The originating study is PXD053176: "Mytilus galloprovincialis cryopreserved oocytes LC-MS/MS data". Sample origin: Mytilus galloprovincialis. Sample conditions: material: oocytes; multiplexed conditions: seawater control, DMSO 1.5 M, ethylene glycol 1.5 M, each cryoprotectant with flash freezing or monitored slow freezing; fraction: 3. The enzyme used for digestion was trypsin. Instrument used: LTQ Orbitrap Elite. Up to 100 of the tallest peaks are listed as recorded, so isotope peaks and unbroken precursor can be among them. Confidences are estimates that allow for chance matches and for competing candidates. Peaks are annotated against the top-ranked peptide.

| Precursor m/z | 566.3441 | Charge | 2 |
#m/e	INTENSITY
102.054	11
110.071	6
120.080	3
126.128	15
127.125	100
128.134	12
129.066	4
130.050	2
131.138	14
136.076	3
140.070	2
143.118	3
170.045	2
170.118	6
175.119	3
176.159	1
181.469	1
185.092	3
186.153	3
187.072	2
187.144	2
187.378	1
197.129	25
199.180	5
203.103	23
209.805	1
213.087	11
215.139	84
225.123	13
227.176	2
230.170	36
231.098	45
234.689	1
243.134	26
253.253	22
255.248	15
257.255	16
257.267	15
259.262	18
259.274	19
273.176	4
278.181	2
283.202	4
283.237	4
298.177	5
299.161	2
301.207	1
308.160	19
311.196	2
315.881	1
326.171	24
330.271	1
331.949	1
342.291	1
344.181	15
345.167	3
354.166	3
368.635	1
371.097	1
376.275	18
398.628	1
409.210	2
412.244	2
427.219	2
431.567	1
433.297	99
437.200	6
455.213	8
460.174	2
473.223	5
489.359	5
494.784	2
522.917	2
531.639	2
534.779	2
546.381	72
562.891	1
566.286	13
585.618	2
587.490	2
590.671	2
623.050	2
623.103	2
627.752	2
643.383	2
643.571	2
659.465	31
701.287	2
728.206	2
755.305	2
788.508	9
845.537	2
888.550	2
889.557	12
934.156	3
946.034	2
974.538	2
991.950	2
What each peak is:
mz,ion
376.275,y1
433.297,y2
546.381,y3
659.465,y4
788.508,y5
889.557,y6
243.134,b2
344.181,b3
473.223,b4
225.123,b2-H2O
326.171,b3-H2O
455.213,b4-H2O
102.054,a1
215.139,a2
199.180,LL-CO internal
203.103,TE-CO internal
213.087,TE-H2O internal
227.176,LL internal
231.098,TE internal
230.170,cleaved tag
126.128,reporter
127.125,reporter
128.134,reporter
131.138,reporter
Rank 1: EITELLGK[TMT6plex] - 0.99
Modifications: a TMT 6/10/11-plex tag on K8; Calculated mass: 1130.6750 Da; Matched intensity: 69%; From protein: Hemicentin (MGAL_10B080493, A0A8B6D6P0); Protein positions: 1623-1630; Organism: Mytilus galloprovincialis; Measured neutral mass: 1130.674 Da; Residues the ladder does not order: E1-I2